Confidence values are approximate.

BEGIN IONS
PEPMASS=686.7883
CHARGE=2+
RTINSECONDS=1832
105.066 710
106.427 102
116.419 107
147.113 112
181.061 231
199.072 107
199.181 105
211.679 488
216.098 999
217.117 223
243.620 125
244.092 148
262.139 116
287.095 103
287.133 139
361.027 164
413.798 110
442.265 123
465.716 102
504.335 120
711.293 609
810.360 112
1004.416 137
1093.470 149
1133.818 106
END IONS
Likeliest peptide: SQAEM(ox)VGDNYDK
Est. probability: 99%
Modified residues: oxidation on M5; Formula: C55H85N15O24S; Calculated monoisotopic mass: 1371.5613 Da; Precursor mass error: +0.6 ppm; Intensity explained: 44%; Observed mass: 1371.562 Da; Order taken from the database: S1-Q2, E4-M5, G7-Y10
Peak identities:
y1 +K	147.113
y2 +D	262.139
y6	711.293
y7 +V	810.360
b2 +SQ	216.098
b3 +A	287.133
y10-CH4SO	1093.470
b2-NH3	199.072
GDN internal	287.095

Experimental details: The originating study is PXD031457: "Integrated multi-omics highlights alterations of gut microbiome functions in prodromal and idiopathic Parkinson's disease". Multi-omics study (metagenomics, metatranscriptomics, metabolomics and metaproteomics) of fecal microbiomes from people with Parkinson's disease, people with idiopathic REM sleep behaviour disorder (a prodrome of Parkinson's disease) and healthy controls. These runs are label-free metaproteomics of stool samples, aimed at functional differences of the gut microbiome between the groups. Sample conditions: organism: human gut metagenome; material: feces. Proteins were digested with trypsin. Spectra from Q Exactive HF.